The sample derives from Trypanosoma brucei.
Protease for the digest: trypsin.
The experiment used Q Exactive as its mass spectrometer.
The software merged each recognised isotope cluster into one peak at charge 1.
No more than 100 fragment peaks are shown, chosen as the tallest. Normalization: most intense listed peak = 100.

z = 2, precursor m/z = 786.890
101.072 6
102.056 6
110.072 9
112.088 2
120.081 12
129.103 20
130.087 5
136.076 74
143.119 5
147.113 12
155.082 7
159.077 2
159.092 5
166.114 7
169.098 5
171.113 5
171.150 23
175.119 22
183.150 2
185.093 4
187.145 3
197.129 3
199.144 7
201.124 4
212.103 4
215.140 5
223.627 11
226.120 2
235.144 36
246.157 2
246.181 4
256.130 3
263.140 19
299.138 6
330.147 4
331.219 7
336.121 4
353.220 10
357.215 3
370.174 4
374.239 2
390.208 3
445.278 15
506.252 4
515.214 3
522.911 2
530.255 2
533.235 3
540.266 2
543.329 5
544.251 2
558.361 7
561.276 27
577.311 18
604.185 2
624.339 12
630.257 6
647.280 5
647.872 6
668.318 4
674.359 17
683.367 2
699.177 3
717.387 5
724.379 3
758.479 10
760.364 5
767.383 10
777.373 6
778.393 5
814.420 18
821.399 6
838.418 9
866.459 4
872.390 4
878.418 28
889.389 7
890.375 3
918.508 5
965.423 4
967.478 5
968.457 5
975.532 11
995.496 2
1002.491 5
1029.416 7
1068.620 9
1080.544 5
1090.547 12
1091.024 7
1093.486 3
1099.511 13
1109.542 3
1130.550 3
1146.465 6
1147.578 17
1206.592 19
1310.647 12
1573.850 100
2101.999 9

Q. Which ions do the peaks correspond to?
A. y1 = 147.113; y2 = 246.181; y3 = 374.239; y4 = 445.278; y5 = 558.361; y7 = 758.479; y8 = 918.508; y9 = 975.532; y10 = 1090.547; y11 = 1147.578; y12 = 1310.647; b2 = 263.140; y1-18 = 129.103; y1-17 = 130.087; y3-17 = 357.215; y11-17 = 1130.550; a2 = 235.144; int YGD = 336.121; imm. Q = 101.072; imm. Y = 136.076

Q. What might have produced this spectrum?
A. VYYGDGC[Carbamidomethyl]SLIAQVK, probability 99%

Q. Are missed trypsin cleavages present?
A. No.

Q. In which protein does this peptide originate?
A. Uncharacterized protein (Tb11.03.0330, Q387G9), residues 594 to 607.

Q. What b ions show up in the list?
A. b2.

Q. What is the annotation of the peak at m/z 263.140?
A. The identity of the m/z 263.140 peak is b2: the first 2 residues (VY), charge 1+.